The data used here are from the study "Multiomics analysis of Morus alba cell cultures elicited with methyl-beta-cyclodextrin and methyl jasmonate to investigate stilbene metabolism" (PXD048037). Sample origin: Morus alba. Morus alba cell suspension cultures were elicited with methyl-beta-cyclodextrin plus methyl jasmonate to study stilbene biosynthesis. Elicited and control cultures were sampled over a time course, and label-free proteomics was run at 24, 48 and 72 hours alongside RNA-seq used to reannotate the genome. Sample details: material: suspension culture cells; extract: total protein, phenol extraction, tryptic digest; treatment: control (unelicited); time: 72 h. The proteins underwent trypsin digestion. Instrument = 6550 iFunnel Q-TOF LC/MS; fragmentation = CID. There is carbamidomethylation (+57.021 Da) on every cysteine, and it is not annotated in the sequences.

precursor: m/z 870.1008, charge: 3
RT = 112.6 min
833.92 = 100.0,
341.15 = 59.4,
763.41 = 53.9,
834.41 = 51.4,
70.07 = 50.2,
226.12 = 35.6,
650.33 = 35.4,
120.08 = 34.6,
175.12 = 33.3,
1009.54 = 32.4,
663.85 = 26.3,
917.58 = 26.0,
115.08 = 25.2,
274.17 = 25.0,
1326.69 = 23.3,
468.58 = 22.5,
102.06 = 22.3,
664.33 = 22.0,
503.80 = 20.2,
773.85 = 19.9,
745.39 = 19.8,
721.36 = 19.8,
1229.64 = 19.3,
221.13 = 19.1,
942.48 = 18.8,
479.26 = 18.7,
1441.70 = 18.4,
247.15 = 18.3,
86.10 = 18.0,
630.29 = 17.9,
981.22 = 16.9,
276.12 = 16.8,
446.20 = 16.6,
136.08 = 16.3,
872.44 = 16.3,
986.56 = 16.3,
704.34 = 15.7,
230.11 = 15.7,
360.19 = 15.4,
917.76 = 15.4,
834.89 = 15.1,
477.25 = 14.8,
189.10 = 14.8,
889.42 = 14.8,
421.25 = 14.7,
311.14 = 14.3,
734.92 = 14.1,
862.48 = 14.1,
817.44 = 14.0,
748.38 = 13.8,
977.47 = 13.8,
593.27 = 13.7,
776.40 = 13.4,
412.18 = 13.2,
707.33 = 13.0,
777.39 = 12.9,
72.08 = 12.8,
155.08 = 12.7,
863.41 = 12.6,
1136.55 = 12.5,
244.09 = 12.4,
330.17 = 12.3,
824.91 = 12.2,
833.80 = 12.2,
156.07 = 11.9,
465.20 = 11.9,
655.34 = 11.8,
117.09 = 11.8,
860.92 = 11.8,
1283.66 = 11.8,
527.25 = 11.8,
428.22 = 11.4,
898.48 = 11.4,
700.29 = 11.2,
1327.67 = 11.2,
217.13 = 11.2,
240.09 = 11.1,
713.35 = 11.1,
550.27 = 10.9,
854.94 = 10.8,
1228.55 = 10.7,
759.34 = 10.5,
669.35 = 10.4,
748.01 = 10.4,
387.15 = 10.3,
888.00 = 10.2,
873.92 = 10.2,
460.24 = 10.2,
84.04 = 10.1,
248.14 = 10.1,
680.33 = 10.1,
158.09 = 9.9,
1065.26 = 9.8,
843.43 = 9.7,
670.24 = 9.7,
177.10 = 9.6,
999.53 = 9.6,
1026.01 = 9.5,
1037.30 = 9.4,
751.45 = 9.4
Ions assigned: Imm-P 70.07; Imm-V 72.08; Imm-Q-NH3 84.04; Imm-L/I 86.10; Imm-F 120.08; Imm-Y 136.08; y(1)-NH3 158.09; y(1) 175.12; a(2) 221.13; int(PQD) 341.15; y(3) 421.25; b(4)-H2O 446.20; b(5)-H2O 593.27; y(5) 650.33; y(11)-NH3++ 655.34; y(11)++ 663.85; y(12)++ 721.36; y(6)-H2O 745.39; y(6) 763.41; y(13)-H2O++ 776.40; y(14)-H2O++ 824.91; y(14)++ 833.92; y(15)-NH3++ 860.92; y(7) 862.48; b(8) 942.48; y(8) 1009.54; y(10) 1229.64; y(11) 1326.69; y(12) 1441.70
First choice: FTQSFFLAPQDPGYFVLNDVFR
Estimated probability: 0.90
Calculated mass: 2607.2798 Da; Intensity explained: 42%; From protein: Putative G3BP-like protein (L484_007006, W9RMT3); Protein positions: 112-133; Neutral mass: 2607.281 Da